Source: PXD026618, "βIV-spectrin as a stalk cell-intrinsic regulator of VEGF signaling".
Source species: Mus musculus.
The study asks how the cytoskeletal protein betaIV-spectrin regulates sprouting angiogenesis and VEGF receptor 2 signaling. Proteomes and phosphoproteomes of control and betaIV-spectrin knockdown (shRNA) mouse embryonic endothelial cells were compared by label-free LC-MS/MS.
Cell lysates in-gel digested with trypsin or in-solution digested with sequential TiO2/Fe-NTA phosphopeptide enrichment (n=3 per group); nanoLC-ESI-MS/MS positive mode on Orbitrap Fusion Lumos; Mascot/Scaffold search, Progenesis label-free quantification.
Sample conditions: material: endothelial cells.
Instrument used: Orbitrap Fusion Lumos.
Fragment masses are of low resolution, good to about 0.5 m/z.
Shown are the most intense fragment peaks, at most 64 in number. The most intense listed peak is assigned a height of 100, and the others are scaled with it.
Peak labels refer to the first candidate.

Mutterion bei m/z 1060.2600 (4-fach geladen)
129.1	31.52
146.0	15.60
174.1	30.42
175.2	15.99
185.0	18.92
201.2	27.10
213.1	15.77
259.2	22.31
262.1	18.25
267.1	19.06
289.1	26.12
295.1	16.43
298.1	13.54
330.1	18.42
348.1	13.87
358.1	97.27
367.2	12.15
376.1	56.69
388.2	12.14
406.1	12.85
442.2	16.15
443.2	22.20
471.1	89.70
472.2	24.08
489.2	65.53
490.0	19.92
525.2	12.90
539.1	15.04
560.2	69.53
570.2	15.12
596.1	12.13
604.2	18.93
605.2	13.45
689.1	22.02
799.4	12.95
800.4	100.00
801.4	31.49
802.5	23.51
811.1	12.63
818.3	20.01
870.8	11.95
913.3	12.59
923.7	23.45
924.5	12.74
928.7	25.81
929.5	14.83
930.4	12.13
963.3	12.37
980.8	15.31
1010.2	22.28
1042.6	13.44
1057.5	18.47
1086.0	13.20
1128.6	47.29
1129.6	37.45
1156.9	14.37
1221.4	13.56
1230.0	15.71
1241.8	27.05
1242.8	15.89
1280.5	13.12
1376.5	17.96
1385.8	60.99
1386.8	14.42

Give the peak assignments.
262.1 → y2 +DK
604.2 → y5 +TQL
800.4 → y7 +PV
1057.5 → y9 +EK
1128.6 → y10 +A
1241.8 → y11 +I
1230.0 → y21^2+
174.1 → b1 +[Acetyl]-M
289.1 → b2 +D
376.1 → b3 +S
489.2 → b4 +L
560.2 → b5 +A
689.1 → b6 +E
818.3 → b7 +E
129.1 → y1-H2O
471.1 → b4-H2O
1280.5 → b11-H2O
146.0 → a1
348.1 → a3
358.1 → b3-H2O or y3-NH3
472.2 → b4-H2O iso1
490.0 → b4 iso1
801.4 → y7 iso1
1129.6 → y10 iso1
1242.8 → y11 iso1

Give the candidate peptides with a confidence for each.
1. [Acetyl]-MDSLAEEFFVSGNPDVEEQTKEETEIIAEKPVTQLDK (confident)

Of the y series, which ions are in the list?
y2, y5, y7, y9, y10, y11 and y21.